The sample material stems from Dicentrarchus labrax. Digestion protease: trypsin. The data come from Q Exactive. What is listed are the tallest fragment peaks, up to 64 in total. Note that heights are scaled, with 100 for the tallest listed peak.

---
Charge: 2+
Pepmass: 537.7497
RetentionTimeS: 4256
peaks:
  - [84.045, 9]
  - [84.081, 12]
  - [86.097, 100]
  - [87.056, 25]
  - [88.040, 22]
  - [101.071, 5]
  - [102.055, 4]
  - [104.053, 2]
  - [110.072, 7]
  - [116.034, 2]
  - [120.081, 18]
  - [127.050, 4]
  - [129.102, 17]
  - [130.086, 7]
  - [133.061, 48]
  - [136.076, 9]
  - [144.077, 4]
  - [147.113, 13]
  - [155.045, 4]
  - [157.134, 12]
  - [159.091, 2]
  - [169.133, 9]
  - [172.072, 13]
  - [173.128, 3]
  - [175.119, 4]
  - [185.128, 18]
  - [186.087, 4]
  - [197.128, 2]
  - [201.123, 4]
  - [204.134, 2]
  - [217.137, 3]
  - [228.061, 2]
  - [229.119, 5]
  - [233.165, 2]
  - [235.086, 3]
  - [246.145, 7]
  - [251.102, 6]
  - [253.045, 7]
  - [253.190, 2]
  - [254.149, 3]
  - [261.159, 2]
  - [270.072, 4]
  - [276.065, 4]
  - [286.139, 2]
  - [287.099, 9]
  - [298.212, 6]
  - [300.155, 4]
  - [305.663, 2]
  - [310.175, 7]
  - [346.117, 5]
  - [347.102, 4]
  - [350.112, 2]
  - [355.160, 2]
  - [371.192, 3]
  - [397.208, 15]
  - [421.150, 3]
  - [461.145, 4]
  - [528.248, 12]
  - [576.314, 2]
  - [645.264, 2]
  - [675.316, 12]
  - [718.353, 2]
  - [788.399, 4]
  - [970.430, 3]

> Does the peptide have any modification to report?
No reportable modification.

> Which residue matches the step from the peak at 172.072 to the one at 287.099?
For a gap of 115.027, the match is aspartate (D), with residue mass 115.027.

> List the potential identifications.
NGDLFMSYK
Confidence in the match: near certain

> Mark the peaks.
84.081 is imm K-NH3, 86.097 is imm L/I, 87.056 is a1+, 88.040 is imm D, 104.053 is imm M, 120.081 is imm F, 129.102 is y1-H2O+, 130.086 is y1-NH3+, 136.076 is imm Y, 144.077 is a2+, 147.113 is y1+, 155.045 is b2-NH3+, 172.072 is b2+, 201.123 is int. DL-CO, 229.119 is int. DL, 233.165 is int. LF-CO, 251.102 is int. SY, 261.159 is int. LF, 270.072 is b3-NH3+, 286.139 is int. GDL, 287.099 is b3+, 310.175 is y2+, 397.208 is y3+, 528.248 is y4+, 675.316 is y5+, 788.399 is y6+

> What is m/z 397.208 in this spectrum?
m/z 397.208 = y3+; the last 3 residues (SYK), charge 1+.

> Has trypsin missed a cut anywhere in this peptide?
None were missed.

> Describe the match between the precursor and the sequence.
The m/z should be 537.7499 in theory, so the error is -0.3 ppm.

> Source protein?
5'-nucleotidase, cytosolic IIb (nt5c2b, A0A8C4IGP8), residues 204 to 212.